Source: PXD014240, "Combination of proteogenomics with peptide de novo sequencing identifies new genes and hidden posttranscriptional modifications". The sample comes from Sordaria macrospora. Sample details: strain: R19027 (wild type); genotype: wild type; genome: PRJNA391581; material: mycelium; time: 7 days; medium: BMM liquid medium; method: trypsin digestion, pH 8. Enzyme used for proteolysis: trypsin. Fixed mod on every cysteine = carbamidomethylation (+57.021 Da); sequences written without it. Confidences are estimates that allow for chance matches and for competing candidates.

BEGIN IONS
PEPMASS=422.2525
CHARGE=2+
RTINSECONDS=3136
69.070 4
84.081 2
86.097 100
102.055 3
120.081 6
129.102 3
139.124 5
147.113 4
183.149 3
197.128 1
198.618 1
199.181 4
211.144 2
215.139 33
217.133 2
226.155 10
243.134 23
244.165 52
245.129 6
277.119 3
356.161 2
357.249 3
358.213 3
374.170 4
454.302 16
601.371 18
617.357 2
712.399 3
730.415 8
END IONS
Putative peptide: IEPFLPK
Match confidence: strong, 95%
Other possibilities: IEFPLPK (very weak, 5%)
The order of two neighbouring residues is in doubt.
Molecular formula: C42H66N8O10; Theoretical neutral mass: 842.4902 Da; Share of listed intensity explained: 89%; Bond coverage: 5 of 6; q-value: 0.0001; Observed mass: 842.490 Da; Residues the ladder does not order: P3-F4
Peak identities under the best match: 84.081 imm(K-NH3), 86.097 imm(L/I), 102.055 imm(E), 120.081 imm(F), 129.102 y1-H2O, 147.113 y1, 183.149 internal-LP-CO, 211.144 internal-LP, 215.139 a2, 217.133 internal-PF-CO, 226.155 y2-H2O, 243.134 b2, 244.165 y2, 245.129 internal-PF, 356.161 internal-EPF-H2O, 357.249 y3, 358.213 internal-PFL, 374.170 internal-EPF, 601.371 y5, 712.399 y6-H2O, 730.415 y6